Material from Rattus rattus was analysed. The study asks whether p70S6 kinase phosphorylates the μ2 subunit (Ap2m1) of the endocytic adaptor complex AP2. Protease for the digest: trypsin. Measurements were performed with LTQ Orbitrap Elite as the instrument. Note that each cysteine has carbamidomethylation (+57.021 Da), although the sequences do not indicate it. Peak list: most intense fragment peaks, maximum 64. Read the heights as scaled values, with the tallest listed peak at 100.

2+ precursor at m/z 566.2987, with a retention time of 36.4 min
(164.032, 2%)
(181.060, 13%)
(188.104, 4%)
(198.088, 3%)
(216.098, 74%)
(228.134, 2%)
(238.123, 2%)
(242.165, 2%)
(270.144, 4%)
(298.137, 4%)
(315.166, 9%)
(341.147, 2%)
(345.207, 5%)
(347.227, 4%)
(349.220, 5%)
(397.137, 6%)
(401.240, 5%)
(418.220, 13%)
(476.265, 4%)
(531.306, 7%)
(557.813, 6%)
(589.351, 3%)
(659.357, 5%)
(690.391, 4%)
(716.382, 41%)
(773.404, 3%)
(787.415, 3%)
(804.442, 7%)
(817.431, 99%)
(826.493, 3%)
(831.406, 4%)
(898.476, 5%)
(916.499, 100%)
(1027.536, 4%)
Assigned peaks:
y_3+ +GWR 418.22
y_4+ +I 531.31
y_5+ +Q 659.36
y_6+ +G 716.38
y_7+ +T 817.43
y_8+ +V 916.50
b_2+ +SQ 216.10
b_3+ +V 315.17
y_9-NH3+ 1027.54
b_2-H2O+ 198.09
b_3-NH3+ 298.14
a_2+ 188.10
int QV 228.13
Match: SQVTGQIGWR (confidence 0.99)
Elemental formula: C49H78N16O15; Calculated monoisotopic mass: 1130.5833 Da; Matched intensity: 79%; Bonds covered: 6 of 9; Source protein: AP-2 complex subunit mu (Ap2m1, P84092); Location: 153-162; Observed mass: 1130.583 Da; Residues whose order the peaks leave open: S1-Q2, G8-R10